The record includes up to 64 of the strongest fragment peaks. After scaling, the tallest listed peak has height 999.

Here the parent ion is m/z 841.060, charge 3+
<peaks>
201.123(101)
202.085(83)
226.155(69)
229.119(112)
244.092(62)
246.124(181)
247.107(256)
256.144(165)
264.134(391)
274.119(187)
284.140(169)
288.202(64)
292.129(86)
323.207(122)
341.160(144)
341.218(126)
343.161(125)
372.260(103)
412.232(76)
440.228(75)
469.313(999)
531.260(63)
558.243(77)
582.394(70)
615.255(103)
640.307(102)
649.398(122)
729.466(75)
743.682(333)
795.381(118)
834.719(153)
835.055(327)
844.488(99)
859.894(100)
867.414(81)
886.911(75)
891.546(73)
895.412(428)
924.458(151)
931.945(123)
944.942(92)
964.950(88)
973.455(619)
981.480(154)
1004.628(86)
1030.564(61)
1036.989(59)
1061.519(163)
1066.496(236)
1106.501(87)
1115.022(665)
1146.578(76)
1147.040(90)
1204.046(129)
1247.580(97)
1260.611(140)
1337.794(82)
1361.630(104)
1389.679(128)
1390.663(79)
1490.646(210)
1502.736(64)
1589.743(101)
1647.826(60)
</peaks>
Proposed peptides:
1. QYPWGVAEVENGEHC(cam)DFTILR selected as M+1	90%
Modified residues: carbamidomethylation on C15
Chemical formula: C112H162N30O35S
Monoisotopic mass: 2519.1540 Da
Share of listed intensity explained: 59%
Protein: Septin-7 (SEPTIN7, Q16181)
Location: 266-286
Species: Homo sapiens
Neutral mass: 2520.158 Da (M+1 peak)
Assignments:
1115.02 y19 2+
973.46 y17 2+
895.41 y15 2+
264.13 a2
743.68 y19 3+
835.06 precursor-NH3 3+
1066.50 y18 2+
274.12 b2-H2O
284.14 int PW
256.14 int PW-CO
1061.52 y8
834.72 precursor-H2O 3+
924.46 y7
341.16 int PWG
343.16 int VEN
649.40 y5
795.38 y13 2+
229.12 int EV
1361.63 y11
615.26 b5-NH3
640.31 int PWGVAE
201.12 int EV-CO
1589.74 y13
859.89 y14 2+
1247.58 y10
944.94 y16 2+
964.95 y17-NH3 2+
1106.50 y19-NH3 2+
292.13 b2
440.23 int PWGV
288.20 y2
531.26 y8 2+
244.09 int EN

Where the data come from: Material from Homo sapiens was analysed. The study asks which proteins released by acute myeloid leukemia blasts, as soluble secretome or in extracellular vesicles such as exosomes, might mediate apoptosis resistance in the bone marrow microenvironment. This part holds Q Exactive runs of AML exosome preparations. Protein cleavage by trypsin. How were the ions fragmented? By HCD.